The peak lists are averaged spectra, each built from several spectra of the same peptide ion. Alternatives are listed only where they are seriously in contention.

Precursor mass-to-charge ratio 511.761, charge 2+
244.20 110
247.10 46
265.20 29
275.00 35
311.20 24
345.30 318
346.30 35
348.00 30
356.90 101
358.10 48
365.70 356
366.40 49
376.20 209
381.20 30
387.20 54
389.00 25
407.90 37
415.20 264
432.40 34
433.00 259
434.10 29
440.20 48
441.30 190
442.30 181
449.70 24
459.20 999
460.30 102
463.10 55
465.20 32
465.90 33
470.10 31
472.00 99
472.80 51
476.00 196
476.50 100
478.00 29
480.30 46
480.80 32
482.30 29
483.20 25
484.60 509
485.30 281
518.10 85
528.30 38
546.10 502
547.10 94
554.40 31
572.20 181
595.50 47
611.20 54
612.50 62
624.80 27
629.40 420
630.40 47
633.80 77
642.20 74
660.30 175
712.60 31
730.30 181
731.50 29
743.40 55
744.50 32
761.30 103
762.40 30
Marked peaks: 244.20 (y2) | 345.30 (y3) | 459.20 (y4) | 572.20 (y5) | 629.40 (y6) | 730.30 (y7) | 365.70 (y7++) | 441.30 (y4-H2O) | 554.40 (y5-H2O) | 275.00 (b2-H2O) | 376.20 (b3-H2O) | 660.30 (b6-H2O) | 761.30 (b7-H2O) | 265.20 (a2) | 460.30 (y4 iso1) | 630.40 (y6 iso1)
Candidates, best first:
#1 EYTGLNTPK	99%
Elemental formula: C45H71N11O16; Theoretical neutral mass: 1021.5080 Da; Share of listed intensity explained: 46%; Source protein: Uncharacterized oxidoreductase C736.13 (SPCC736.13, O74959); Species: Schizosaccharomyces pombe; Residues whose order the peaks leave open: E1-Y2, P8-K9

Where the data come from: The analysed material came from Schizosaccharomyces pombe. Precursor fragmentation: CID. The fragment scans are low resolution (about ±0.5 m/z).